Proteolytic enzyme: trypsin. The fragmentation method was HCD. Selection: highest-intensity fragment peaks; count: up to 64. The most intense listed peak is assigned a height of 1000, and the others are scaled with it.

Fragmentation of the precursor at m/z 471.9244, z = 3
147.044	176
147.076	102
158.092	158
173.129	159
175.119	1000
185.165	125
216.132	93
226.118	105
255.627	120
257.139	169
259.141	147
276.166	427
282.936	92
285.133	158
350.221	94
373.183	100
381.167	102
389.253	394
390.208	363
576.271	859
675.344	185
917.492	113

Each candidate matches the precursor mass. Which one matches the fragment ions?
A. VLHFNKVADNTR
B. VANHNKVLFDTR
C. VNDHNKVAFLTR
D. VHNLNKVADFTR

A
A count of matched b and y ions gives 7 for A, 2 for B, 3 for C and 2 for D.

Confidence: very strong, 99%
Identified fragments: y1-NH3 = 158.09, y1 = 175.12, a2 = 185.17, HF-CO internal = 257.14, y2-NH3 = 259.14, y2 = 276.17, HF internal = 285.13, b3 = 350.22, y3-NH3 = 373.18, y3 = 390.21, y5 = 576.27, y6 = 675.34, y8 = 917.49